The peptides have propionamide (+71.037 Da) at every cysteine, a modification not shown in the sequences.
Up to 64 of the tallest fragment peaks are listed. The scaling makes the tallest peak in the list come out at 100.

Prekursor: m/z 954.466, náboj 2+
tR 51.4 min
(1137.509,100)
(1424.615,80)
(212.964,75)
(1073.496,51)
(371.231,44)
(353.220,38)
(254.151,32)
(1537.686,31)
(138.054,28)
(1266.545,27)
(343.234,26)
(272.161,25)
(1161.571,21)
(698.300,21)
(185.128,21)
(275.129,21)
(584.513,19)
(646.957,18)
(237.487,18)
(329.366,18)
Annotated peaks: [(185.128, "b2"), (254.151, "b3-H2O"), (272.161, "b3"), (343.234, "a4"), (353.220, "b4-H2O"), (371.231, "b4"), (698.300, "y6"), (1137.509, "y10"), (1266.545, "y11"), (1424.615, "y13"), (1537.686, "y14")]
Best candidate: LASVLGTEPNLDSEM[Oxidation]TSK (fairly high)
Modified residues: oxidation on M15
Elemental formula: C79H134N20O32S
Explained intensity: 62%
Cleavages seen: 7 of 17
From protein: Dipeptidyl peptidase 3 (DPP3, A0AAA9T7D8)
Organism: Bos taurus
Measured neutral mass: 1906.917 Da
Stretches of unproven order: L1-A2, G6-T7, P9-D12, S13-K18

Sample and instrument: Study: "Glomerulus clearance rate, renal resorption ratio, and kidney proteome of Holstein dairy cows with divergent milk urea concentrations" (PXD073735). The sample under study is from Bos taurus. Recorded for this sample: strain: German Holstein; material: kidney cortex and medulla; medium: total mixed ration, 15% crude protein. Protein cleavage by trypsin. Mass spectrometer used: Q Exactive HF.